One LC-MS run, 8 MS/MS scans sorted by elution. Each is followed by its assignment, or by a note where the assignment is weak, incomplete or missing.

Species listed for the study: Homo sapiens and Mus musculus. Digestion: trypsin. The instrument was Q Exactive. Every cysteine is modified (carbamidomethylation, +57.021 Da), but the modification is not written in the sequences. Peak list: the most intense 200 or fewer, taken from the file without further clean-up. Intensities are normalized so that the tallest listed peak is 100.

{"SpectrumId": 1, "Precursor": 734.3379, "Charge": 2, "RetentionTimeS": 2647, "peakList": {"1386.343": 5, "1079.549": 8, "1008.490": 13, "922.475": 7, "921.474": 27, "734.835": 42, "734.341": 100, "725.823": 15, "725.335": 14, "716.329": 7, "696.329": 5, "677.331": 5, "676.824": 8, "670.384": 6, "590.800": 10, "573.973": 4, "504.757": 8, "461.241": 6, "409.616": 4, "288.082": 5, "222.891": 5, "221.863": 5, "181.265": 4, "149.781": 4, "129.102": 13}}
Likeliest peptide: KMQM[+15.9949]DGNVSGTQR (50%); alternatively KM[+15.9949]QMDGNVSGTQR (10%)
The fragments leave the site open.
What each peak is for the first candidate:
461.241 → y4
725.335 → precursor-H2O(2+)
725.823 → precursor-NH3(2+)
734.341 → precursor(2+)

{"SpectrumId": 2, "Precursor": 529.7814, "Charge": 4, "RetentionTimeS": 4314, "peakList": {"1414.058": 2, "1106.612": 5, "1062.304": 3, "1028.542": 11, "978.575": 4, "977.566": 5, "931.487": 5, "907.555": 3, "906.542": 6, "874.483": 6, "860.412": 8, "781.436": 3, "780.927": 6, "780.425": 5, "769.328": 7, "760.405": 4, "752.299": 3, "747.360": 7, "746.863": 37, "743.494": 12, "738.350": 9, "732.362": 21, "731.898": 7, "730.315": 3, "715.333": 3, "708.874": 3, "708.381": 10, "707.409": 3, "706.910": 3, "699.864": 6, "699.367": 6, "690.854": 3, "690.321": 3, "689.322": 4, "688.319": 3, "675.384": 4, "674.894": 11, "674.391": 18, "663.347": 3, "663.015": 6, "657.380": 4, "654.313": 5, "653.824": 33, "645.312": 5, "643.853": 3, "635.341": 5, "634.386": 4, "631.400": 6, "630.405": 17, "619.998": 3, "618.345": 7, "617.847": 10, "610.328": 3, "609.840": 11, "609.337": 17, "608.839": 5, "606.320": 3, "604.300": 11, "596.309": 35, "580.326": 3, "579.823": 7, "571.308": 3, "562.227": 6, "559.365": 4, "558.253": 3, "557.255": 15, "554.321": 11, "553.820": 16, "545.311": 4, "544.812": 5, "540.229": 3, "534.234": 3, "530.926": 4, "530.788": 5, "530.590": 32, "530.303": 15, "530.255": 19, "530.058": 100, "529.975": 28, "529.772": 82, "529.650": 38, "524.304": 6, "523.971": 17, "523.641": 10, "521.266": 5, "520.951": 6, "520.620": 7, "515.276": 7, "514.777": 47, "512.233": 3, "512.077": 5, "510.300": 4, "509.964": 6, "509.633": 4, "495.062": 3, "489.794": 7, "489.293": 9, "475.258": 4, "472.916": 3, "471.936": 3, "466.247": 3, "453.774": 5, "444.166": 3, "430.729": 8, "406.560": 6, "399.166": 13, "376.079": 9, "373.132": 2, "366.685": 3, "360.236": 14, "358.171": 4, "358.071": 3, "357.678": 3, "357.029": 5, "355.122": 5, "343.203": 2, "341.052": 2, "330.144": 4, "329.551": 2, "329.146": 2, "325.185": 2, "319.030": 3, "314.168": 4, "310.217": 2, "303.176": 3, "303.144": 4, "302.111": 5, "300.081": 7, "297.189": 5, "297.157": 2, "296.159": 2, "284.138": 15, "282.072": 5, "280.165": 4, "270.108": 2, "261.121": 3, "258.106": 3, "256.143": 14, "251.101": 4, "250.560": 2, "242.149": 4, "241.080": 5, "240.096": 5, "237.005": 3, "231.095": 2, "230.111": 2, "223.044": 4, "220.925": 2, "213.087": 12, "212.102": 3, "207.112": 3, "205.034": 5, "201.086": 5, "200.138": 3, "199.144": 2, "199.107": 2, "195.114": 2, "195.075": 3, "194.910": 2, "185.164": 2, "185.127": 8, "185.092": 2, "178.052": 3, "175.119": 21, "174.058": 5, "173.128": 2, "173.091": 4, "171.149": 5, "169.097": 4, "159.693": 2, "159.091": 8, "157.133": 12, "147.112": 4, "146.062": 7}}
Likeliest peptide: LAEENPDLQEAYIAKQKR (99%)
Mods: none
Molecular formula: C92H150N26O31
Cleavages seen: 13 of 17
What each peak is:
157.133 → a2
175.119 → y1
185.127 → b2
296.159 → b3-H2O
314.168 → b3
329.146 → int. QEA
355.122 → int. EEN-H2O
373.132 → int. EEN
453.774 → y7(2+)
489.293 → y8(2+)
489.794 → y8(2+) isotope
520.620 → y13(3+)
520.951 → y13(3+) isotope
540.229 → b5-NH3
544.812 → y9-H2O(2+)
545.311 → y9-H2O(2+) isotope
553.820 → y9(2+)
554.321 → y9(2+) isotope
557.255 → b5
559.365 → y4
608.839 → y10-H2O(2+)
609.337 → y10-NH3(2+)
609.840 → y10-NH3(2+) isotope
617.847 → y10(2+)
618.345 → y10(2+) isotope
630.405 → y5
654.313 → b6
674.391 → y11(2+)
674.894 → y11(2+) isotope
731.898 → y12(2+)
743.494 → y6
752.299 → b7-NH3
769.328 → b7
780.425 → y13(2+)
780.927 → y13(2+) isotope
906.542 → y7
977.566 → y8
978.575 → y8 isotope
1106.612 → y9

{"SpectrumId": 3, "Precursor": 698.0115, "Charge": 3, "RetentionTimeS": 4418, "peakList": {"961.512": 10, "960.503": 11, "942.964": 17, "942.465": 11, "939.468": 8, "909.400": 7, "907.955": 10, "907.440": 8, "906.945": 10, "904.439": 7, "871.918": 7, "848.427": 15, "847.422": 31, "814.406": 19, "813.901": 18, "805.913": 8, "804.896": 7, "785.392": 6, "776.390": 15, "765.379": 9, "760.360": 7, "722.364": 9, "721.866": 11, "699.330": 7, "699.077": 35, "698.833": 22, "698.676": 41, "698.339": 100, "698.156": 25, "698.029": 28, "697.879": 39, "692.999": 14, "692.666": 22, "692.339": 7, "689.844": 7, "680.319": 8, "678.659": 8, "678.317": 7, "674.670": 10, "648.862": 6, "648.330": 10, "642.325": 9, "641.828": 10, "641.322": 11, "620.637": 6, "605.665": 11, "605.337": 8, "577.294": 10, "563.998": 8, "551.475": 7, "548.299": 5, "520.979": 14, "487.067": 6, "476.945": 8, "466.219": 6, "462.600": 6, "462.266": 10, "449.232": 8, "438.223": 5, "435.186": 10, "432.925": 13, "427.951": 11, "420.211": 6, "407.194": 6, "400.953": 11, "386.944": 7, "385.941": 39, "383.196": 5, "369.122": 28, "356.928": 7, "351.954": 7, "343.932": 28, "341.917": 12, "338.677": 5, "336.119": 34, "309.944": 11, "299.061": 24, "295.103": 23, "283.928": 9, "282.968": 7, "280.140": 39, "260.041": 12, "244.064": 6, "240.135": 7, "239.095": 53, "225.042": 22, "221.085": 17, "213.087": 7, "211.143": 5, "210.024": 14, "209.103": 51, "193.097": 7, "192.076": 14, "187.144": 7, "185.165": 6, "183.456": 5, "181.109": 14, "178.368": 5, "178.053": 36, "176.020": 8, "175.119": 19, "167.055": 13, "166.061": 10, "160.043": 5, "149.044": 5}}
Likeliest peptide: AHAWPSPYKDYEVKKEGS (90%)
Mods: none
Molecular formula: C96H138N24O29
Cleavages seen: 8 of 17
What each peak is:
181.109 → a2
209.103 → b2
280.140 → b3
420.211 → y4
438.223 → a4
466.219 → b4
548.299 → y5
692.339 → precursor-NH3(3+)
721.866 → y12(2+)
722.364 → y12(2+) isotope
765.379 → y13(2+)
804.896 → y14-H2O(2+)
813.901 → y14(2+)
814.406 → y14(2+) isotope
906.945 → y15(2+)
907.440 → y15(2+) isotope
939.468 → y8
942.465 → y16(2+)
942.964 → y16(2+) isotope
Looks chimeric with: GYDVIAQAQSGTGK [z=2] - b3 336.119, b4 435.186, y5 449.232, y6 577.294, y7 648.330, y8 776.390, y9 847.422, y10 960.503

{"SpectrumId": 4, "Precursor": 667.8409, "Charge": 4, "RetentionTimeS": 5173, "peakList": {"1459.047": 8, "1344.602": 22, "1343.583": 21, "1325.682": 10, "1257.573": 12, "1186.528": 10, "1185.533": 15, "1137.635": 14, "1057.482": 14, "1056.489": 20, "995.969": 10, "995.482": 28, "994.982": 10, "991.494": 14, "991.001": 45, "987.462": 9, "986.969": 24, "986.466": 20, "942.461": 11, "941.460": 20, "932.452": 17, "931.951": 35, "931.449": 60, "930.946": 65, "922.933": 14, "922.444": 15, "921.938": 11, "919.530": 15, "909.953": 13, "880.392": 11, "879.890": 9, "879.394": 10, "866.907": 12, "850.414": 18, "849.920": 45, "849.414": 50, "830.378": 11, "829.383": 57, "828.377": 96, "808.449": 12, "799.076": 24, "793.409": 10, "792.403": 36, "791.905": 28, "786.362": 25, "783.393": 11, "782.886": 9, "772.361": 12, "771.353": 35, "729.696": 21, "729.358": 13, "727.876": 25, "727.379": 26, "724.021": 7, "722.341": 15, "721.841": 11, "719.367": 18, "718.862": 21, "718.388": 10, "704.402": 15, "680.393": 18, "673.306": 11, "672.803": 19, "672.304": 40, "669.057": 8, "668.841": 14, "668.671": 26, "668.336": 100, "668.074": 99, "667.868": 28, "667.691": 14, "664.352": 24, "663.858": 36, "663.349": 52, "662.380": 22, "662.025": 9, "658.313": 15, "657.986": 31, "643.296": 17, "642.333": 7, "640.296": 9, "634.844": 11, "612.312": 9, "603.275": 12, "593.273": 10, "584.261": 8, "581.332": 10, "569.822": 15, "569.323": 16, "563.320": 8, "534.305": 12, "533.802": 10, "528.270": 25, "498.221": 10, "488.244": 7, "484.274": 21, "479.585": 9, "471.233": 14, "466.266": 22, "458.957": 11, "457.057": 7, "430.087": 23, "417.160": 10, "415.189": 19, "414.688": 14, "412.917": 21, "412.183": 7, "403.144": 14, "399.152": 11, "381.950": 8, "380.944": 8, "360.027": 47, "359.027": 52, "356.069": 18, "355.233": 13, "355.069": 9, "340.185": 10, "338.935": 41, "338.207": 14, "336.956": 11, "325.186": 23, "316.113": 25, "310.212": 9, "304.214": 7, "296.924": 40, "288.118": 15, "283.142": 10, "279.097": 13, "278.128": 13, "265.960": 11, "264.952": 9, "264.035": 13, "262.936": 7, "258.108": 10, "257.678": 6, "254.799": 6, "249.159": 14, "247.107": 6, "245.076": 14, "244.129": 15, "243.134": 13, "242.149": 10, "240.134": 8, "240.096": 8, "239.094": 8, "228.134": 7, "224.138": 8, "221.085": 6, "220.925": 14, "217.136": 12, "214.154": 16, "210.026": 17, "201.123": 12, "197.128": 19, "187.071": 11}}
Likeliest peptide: QLIEPVQYDEQGMAFSKSEGKRK (99%)
Mods: none
Molecular formula: C116H186N32O38S
Cleavages seen: 15 of 22
What each peak is:
214.154 → a2
224.138 → b2-H2O
242.149 → b2
325.186 → int. PVQ
338.207 → b3-NH3
340.185 → int. IEP
355.233 → b3
466.266 → b4-H2O
484.274 → b4
528.270 → y14(3+)
533.802 → y9(2+)
534.305 → y9(2+) isotope
563.320 → b5-H2O
569.323 → y10(2+)
569.822 → y10(2+) isotope
581.332 → b5
603.275 → int. PVQYD
634.844 → y11(2+)
662.380 → b6-H2O
663.349 → y12(2+)
680.393 → b6
704.402 → y6
718.862 → y13-NH3(2+)
719.367 → y13-NH3(2+) isotope
727.379 → y13(2+)
727.876 → y13(2+) isotope
782.886 → y14-H2O(2+)
783.393 → y14-NH3(2+)
791.905 → y14(2+)
792.403 → y14(2+) isotope
808.449 → b7
849.414 → y15(2+)
849.920 → y15(2+) isotope
919.530 → y8
921.938 → y16-H2O(2+)
922.444 → y16-NH3(2+)
930.946 → y16(2+)
931.449 → y16(2+) isotope
931.951 → y16(2+) 2nd isotope
932.452 → y16(2+) 3rd isotope
986.466 → y17-NH3(2+)
986.969 → y17-NH3(2+) isotope
987.462 → y17-NH3(2+) 2nd isotope
994.982 → y17(2+)
1137.635 → y10
1325.682 → y12

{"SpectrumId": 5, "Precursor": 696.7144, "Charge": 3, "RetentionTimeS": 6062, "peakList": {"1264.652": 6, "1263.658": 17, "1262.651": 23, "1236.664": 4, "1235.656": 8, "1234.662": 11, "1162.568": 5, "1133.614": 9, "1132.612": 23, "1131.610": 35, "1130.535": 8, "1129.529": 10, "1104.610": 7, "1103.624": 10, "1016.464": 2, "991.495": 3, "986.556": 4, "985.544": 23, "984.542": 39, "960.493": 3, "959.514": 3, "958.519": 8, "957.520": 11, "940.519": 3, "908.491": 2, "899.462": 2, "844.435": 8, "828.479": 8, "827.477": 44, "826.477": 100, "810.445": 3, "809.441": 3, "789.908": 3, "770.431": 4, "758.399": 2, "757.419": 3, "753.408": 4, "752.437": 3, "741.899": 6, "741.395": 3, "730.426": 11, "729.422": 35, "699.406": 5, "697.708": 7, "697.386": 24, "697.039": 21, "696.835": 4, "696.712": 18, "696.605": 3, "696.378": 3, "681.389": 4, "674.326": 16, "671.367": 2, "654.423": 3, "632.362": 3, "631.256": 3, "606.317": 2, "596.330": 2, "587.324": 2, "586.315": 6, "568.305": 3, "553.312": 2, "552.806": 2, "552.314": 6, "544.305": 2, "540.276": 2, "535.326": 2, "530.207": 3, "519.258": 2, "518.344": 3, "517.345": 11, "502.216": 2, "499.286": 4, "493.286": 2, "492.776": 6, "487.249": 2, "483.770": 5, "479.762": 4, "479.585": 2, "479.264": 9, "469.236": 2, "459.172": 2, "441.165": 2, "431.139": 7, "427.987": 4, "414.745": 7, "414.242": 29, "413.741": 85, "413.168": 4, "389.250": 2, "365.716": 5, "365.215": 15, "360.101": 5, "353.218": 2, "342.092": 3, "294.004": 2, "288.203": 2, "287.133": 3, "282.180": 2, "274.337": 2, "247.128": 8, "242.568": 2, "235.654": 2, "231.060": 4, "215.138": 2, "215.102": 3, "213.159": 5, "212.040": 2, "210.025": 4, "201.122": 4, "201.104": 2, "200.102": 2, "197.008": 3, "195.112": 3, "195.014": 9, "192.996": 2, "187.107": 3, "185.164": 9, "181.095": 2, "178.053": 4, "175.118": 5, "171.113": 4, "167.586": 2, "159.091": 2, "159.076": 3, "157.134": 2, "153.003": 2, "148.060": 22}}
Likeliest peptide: VALRTLGDTGFMPPDKITR (99%)
Mods: none
Molecular formula: C92H154N26O27S
Cleavages seen: 11 of 18
What each peak is:
159.076 → int. TG
171.113 → b2
175.118 → y1
195.112 → int. PP
215.138 → int. TL
365.215 → y6(2+)
365.716 → y6(2+) isotope
389.250 → y3
413.741 → b8(2+)
414.242 → b8(2+) isotope
414.745 → b8(2+) 2nd isotope
479.264 → y8(2+)
479.762 → y8(2+) isotope
483.770 → b10-H2O(2+)
492.776 → b10(2+)
517.345 → y4
518.344 → y4 isotope
632.362 → y5
654.423 → b6
696.712 → precursor(3+)
729.422 → y6
730.426 → y6 isotope
809.441 → b8-NH3
826.477 → b8
827.477 → b8 isotope
828.479 → b8 2nd isotope
957.520 → y8
958.519 → y8 isotope
984.542 → b10
985.544 → b10 isotope
1103.624 → a11
1131.610 → b11
1132.612 → b11 isotope
1133.614 → b11 2nd isotope
1234.662 → a12
1235.656 → a12 isotope
1236.664 → a12 2nd isotope
1262.651 → b12
1263.658 → b12 isotope
1264.652 → b12 2nd isotope

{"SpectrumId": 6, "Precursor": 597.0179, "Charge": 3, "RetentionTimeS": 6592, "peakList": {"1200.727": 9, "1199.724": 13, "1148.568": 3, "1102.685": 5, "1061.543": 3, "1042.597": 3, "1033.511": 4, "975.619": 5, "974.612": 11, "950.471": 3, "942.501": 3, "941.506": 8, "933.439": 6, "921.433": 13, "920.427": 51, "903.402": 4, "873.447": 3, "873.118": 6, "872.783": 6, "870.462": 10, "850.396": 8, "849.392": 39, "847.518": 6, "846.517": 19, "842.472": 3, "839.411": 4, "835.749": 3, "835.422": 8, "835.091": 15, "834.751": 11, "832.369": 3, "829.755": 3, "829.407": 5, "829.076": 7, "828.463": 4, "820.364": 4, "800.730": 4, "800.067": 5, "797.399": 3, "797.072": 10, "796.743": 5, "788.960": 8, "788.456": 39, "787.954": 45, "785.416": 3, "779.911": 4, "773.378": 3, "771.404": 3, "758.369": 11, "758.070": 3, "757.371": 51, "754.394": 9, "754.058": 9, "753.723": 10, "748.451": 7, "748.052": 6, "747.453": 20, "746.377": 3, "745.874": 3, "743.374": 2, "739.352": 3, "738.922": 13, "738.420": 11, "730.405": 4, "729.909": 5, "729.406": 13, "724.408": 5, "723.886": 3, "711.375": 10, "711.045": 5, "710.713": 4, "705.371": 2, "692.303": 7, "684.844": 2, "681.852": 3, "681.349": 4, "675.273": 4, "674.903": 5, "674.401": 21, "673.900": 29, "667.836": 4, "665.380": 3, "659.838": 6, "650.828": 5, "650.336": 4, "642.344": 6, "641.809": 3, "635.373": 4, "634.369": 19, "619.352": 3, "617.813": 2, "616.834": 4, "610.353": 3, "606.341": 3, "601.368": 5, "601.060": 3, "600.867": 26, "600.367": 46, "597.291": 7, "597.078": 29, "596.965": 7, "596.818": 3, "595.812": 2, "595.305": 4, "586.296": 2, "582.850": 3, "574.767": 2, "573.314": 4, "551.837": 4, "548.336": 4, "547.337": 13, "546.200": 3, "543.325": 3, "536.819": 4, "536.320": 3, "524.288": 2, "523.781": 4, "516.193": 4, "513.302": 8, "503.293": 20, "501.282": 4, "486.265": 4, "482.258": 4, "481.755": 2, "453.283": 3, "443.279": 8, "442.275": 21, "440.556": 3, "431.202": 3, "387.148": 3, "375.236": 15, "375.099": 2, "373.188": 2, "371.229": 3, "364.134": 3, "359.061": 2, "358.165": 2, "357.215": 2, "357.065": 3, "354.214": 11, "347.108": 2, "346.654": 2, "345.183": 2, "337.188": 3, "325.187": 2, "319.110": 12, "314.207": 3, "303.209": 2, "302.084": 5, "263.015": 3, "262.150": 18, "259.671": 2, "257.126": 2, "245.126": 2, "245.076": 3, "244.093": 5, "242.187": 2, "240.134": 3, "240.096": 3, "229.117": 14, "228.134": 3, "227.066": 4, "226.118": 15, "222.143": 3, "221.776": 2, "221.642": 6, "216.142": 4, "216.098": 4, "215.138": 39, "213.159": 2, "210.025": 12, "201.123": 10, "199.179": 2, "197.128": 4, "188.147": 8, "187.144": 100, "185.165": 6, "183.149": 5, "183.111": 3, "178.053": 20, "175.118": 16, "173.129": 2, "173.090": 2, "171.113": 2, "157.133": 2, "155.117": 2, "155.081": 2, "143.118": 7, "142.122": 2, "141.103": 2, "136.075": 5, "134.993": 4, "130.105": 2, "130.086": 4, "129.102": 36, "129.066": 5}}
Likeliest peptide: TLVEFPQKVLSPFRK (99%)
Mods: none
Molecular formula: C85H137N21O21
Cleavages seen: 11 of 14
What each peak is:
129.102 → y1-H2O
130.086 → y1-NH3
130.105 → y1-H2O isotope
187.144 → a2
188.147 → a2 isotope
197.128 → b2-H2O
215.138 → b2
216.142 → b2 isotope
303.209 → y2
314.207 → b3
354.214 → int. PQK
373.188 → int. FPQ
453.283 → int. PQKV
501.282 → int. FPQK
543.325 → y9-NH3(2+)
547.337 → y4
548.336 → y4 isotope
551.837 → y9(2+)
600.367 → y10(2+)
600.867 → y10(2+) isotope
601.368 → y10(2+) 2nd isotope
634.369 → y5
635.373 → y5 isotope
665.380 → y11-NH3(2+)
673.900 → y11(2+)
674.401 → y11(2+) isotope
674.903 → y11(2+) 2nd isotope
738.420 → y12(2+)
738.922 → y12(2+) isotope
747.453 → y6
748.451 → y6 isotope
787.954 → y13(2+)
788.456 → y13(2+) isotope
788.960 → y13(2+) 2nd isotope
846.517 → y7
847.518 → y7 isotope
974.612 → y8
975.619 → y8 isotope
1042.597 → b9
1199.724 → y10
1200.727 → y10 isotope

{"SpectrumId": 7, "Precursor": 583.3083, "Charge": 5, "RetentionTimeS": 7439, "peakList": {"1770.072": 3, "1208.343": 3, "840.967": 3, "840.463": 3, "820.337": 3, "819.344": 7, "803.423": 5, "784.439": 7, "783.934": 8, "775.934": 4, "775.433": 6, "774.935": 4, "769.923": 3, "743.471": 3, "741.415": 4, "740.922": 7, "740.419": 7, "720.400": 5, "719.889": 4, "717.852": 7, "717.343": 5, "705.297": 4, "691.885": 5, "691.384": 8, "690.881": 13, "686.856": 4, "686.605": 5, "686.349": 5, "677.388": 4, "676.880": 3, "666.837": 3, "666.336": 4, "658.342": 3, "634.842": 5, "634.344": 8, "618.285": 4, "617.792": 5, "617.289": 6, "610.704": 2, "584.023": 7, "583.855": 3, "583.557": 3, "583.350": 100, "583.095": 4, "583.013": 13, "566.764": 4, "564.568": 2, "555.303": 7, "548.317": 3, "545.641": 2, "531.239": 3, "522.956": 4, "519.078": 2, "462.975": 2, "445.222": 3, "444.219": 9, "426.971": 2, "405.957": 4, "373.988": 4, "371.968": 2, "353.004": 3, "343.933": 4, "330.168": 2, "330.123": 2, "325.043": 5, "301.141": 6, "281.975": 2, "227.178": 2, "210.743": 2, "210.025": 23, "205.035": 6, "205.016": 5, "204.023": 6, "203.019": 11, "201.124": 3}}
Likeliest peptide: GLDGARAERVLELVSITANKNTCPGDR (90%)
Mods: only the fixed ones
Molecular formula: C120H206N40O42S
Cleavages seen: 10 of 26
What each peak is:
444.219 → y4
445.222 → y4 isotope
522.956 → b15(3+)
531.239 → y9(2+)
566.764 → y10(2+)
617.289 → y11(2+)
617.792 → y11(2+) isotope
634.344 → b12(2+)
634.842 → b12(2+) isotope
690.881 → b13(2+)
691.384 → b13(2+) isotope
691.885 → b13(2+) 2nd isotope
705.297 → y6
717.343 → y13(2+)
740.419 → b14(2+)
740.922 → b14(2+) isotope
774.935 → b15-H2O(2+)
775.433 → b15-NH3(2+)
775.934 → b15-NH3(2+) isotope
783.934 → b15(2+)
784.439 → b15(2+) isotope
819.344 → y7
840.463 → b16(2+)
840.967 → b16(2+) isotope

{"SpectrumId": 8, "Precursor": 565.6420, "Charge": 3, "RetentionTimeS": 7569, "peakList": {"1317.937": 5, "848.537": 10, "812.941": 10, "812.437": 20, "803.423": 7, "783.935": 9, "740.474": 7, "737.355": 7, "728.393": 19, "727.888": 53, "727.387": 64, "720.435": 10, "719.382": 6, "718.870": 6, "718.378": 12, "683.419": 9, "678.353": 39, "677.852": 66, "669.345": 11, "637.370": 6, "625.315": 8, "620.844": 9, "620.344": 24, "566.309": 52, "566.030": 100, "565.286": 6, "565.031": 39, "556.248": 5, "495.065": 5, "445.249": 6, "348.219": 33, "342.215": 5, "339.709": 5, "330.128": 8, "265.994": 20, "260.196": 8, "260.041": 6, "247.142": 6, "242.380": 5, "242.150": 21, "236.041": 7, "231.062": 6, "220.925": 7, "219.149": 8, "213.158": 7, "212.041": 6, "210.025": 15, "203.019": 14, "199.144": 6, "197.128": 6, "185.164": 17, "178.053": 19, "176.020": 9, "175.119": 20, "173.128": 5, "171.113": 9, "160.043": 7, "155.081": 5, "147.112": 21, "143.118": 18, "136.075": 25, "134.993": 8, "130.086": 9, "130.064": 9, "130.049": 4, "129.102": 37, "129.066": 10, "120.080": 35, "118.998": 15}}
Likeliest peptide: AGLVDDFEKKFNALK (99%)
Mods: none
Molecular formula: C78H123N19O23
Cleavages seen: 9 of 14
What each peak is:
120.080 → imm F
129.066 → b2
129.102 → y1-H2O
130.086 → y1-NH3
143.118 → int. GL-CO
147.112 → y1
171.113 → int. GL
185.164 → int. LV-CO
213.158 → int. LV
231.062 → int. DD
242.150 → b3
260.196 → y2
330.128 → int. VDD
620.344 → y10(2+)
620.844 → y10(2+) isotope
669.345 → y11-NH3(2+)
677.852 → y11(2+)
678.353 → y11(2+) isotope
718.870 → y12-NH3(2+)
720.435 → y6
727.387 → y12(2+)
727.888 → y12(2+) isotope
728.393 → y12(2+) 2nd isotope
783.935 → y13(2+)
803.423 → y14-H2O(2+)
812.437 → y14(2+)
812.941 → y14(2+) isotope
848.537 → y7